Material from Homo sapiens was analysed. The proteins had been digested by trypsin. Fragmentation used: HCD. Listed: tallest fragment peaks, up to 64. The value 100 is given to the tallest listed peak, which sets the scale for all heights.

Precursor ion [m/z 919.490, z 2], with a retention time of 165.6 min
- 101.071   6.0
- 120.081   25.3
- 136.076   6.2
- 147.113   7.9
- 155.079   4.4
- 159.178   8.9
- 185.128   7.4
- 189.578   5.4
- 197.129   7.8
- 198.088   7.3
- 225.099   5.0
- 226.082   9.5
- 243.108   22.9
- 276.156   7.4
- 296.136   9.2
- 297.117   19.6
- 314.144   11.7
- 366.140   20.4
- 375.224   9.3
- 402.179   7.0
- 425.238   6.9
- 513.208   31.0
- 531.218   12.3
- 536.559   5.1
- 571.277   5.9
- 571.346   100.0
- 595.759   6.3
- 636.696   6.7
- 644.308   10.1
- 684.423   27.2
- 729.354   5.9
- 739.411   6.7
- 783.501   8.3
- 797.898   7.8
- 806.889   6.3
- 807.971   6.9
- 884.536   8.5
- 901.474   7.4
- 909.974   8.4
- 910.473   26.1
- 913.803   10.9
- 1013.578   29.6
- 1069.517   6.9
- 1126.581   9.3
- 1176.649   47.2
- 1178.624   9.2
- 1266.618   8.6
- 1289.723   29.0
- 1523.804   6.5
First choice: QNASFLYETVLPVVEK isolated at M+1
ID confidence: probable, 90%
Molecular formula: C85H133N19O26 | Calculated monoisotopic mass: 1835.9669 Da | Matched intensity: 70% | Cleavages seen: 12 of 15 | Protein match: Exocyst complex component 8 (EXOC8, Q8IYI6) | Location: 676-691 | Taxon: Homo sapiens | Neutral mass: 1836.965 Da (M+1 peak) | Residues whose order the peaks leave open: Q1-N2, S4-F5, P12-V13
Assigned peaks:
147.113  y1
276.156  y2
375.224  y3
571.346  y5
684.423  y6
783.501  y7
884.536  y8
1013.578  y9
1176.649  y10
1289.723  y11
243.108  b2
314.144  b3
1266.618  b11
225.099  b2-H2O
226.082  b2-NH3
296.136  b3-H2O
297.117  b3-NH3
531.218  b5-NH3
644.308  b6-NH3
101.071  a1
909.974  precursor-H2O++
910.473  precursor-NH3++
197.129  internal-PV
425.238  internal-PVVE
120.081  imm. F
136.076  imm. Y